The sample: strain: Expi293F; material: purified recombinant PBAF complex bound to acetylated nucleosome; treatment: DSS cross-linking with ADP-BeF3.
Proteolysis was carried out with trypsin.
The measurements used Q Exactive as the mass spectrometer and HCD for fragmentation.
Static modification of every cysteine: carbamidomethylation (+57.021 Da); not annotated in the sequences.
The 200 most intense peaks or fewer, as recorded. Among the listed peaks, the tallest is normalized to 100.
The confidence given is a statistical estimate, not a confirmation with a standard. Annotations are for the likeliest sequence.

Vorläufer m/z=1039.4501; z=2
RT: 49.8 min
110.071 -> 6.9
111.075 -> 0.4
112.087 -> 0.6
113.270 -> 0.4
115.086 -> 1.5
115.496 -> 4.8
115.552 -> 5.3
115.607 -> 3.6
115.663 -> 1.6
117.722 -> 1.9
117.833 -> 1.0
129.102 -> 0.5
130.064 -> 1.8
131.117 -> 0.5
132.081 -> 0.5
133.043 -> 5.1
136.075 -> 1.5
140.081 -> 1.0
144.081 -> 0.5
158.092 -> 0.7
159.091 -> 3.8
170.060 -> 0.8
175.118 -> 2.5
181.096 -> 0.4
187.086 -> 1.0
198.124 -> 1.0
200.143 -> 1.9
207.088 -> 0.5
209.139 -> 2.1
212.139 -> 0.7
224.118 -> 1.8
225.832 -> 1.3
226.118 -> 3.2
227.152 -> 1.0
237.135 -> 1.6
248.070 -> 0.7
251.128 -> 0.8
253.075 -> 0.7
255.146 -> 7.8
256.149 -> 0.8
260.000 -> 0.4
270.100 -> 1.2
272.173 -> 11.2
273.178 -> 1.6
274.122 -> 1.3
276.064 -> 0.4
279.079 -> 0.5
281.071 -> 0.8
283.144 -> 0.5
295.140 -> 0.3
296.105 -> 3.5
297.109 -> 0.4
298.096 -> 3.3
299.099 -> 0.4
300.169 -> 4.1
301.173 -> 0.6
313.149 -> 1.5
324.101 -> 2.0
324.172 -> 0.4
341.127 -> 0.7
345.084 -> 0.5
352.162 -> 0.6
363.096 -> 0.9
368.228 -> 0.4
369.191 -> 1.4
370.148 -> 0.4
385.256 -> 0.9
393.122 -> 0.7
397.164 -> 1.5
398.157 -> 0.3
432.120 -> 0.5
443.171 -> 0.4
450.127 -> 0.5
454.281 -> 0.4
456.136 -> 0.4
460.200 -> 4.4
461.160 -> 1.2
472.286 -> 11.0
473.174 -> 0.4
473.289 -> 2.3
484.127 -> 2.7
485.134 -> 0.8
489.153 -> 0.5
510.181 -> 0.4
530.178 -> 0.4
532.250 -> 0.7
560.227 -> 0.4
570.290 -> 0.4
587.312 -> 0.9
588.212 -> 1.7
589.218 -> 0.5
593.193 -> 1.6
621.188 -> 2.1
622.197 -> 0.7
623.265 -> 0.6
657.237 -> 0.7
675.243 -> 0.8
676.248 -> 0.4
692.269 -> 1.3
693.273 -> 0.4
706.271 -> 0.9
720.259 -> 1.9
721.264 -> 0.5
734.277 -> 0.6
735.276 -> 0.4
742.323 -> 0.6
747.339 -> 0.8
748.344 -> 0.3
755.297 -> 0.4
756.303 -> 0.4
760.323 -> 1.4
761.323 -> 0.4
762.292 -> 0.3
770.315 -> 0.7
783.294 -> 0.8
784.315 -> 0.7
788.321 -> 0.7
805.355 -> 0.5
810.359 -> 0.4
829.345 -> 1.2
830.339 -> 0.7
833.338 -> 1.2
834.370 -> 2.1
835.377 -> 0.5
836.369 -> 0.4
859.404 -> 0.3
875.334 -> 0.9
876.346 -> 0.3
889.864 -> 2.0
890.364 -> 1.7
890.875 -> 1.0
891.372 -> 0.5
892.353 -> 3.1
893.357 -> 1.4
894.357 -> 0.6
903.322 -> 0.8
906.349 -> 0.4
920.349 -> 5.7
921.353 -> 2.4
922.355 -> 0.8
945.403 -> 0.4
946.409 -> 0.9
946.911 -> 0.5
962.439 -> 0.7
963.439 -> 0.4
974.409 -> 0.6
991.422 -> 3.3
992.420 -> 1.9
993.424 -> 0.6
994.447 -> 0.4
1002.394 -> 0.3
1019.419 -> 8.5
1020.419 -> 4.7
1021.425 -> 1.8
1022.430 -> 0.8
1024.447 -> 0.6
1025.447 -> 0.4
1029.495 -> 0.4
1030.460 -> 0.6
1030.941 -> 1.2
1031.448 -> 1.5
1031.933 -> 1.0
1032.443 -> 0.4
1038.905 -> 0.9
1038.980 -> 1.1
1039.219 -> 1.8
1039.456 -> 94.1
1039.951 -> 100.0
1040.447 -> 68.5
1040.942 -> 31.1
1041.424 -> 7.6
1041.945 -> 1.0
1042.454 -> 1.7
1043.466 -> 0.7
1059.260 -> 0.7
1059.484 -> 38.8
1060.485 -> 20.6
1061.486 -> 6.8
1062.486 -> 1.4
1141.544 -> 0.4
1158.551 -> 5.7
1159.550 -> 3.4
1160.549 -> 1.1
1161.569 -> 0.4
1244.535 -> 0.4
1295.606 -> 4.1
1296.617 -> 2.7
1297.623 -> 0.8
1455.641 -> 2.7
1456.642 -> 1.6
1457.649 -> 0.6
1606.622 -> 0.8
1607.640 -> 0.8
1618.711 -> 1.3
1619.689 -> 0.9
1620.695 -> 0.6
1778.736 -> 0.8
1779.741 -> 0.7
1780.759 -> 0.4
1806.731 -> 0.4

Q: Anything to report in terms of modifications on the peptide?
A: Nope.

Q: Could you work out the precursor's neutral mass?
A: Neutral mass = 2 × (m/z − 1.00728) = 2076.886 Da.

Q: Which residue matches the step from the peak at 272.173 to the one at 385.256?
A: The gap equals 113.083 and corresponds to leucine or isoleucine (L/I), which has a residue mass of 113.084.

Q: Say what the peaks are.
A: 175.118 [y1] | 272.173 [y2] | 385.256 [y3] | 472.286 [y4] | 587.312 [y5] | 747.339 [y6] | 834.370 [y7] | 962.439 [y8] | 1059.484 [y9] | 1158.551 [y10] | 1295.606 [y11] | 1455.641 [y12] | 1618.711 [y13] | 1778.736 [y14] | 889.864 [y14++] | 946.409 [y15++] | 300.169 [b2] | 460.200 [b3] | 623.265 [b4] | 783.294 [b5] | 920.349 [b6] | 1019.419 [b7] | 1244.535 [b9] | 1606.622 [b12] | 1806.731 [b14] | 158.092 [y1-NH3] | 255.146 [y2-NH3] | 368.228 [y3-NH3] | 454.281 [y4-H2O] | 570.290 [y5-NH3] | 945.403 [y8-NH3] | 1042.454 [y9-NH3] | 755.297 [a5] | 892.353 [a6] | 991.422 [a7] | 1030.460 [parent-H2O++] | 1030.941 [parent-NH3++] | 1039.456 [parent++] | 198.124 [internal-PQ-CO] | 209.139 [internal-HV-CO] | 226.118 [internal-PQ] | 237.135 [internal-HV] | 248.070 [internal-SC] | 270.100 [internal-CH-CO] | 274.122 [internal-LC] | 276.064 [internal-CD] | 295.140 [internal-PQS-H2O] | 296.105 [internal-CY-CO] | 298.096 [internal-CH] | 313.149 [internal-PQS] | 324.101 [internal-CY] | 345.084 [internal-SCD-H2O] | 363.096 [internal-SCD] | 397.164 [internal-CHV] | 450.127 [internal-SCDS] | 461.160 [internal-YCH] | 484.127 [internal-CYC] | 560.227 [internal-YCHV] | 621.188 [internal-CYCH] | 110.071 [immonium H] | 112.087 [immonium R-NH3] | 133.043 [immonium C(cam)] | 136.075 [immonium Y] | 159.091 [immonium W] | 111.075 [immonium H iso1] | 256.149 [y2-NH3 iso1] | 273.178 [y2 iso1] | 297.109 [internal-CY-CO iso1] | 299.099 [internal-CH iso1] | 301.173 [b2 iso1] | 473.289 [y4 iso1] | 485.134 [internal-CYC iso1] | 622.197 [internal-CYCH iso1] | 748.344 [y6 iso1] | 835.377 [y7 iso1] | 890.364 [y14++ iso1] | 893.357 [a6 iso1] | 894.357 [a6 iso2] | 921.353 [b6 iso1] | 922.355 [b6 iso2] | 946.911 [y15++ iso1] | 963.439 [y8 iso1] | 992.420 [a7 iso1] | 993.424 [a7 iso2] | 1020.419 [b7 iso1] | 1021.425 [b7 iso2] | 1022.430 [b7 iso3] | 1031.448 [parent-NH3++ iso1] | 1039.951 [parent++ iso1] | 1040.447 [parent++ iso2] | 1040.942 [parent++ iso3] | 1043.466 [y9-NH3 iso1] | 1060.485 [y9 iso1] | 1061.486 [y9 iso2] | 1062.486 [y9 iso3] | 1159.550 [y10 iso1] | 1160.549 [y10 iso2] | 1296.617 [y11 iso1] | 1297.623 [y11 iso2] | 1456.642 [y12 iso1] | 1457.649 [y12 iso2] | 1779.741 [y14 iso1] | 1780.759 [y14 iso2]

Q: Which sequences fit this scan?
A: WLCYCHVPQSCDSLPR
Estimated confidence: firm

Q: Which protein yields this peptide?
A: Histone acetyltransferase KAT2A (KAT2A, Q92830), residues 295 to 310.

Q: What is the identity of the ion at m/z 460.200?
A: Peak at m/z 460.200, assigned b3: the first 3 residues (WLC), charge 1+.

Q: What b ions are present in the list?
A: b2, b3, b4, b5, b6, b7, b9, b12 and b14.

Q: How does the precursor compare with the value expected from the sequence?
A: The error is -5.4 ppm relative to the theoretical m/z of 1039.4557.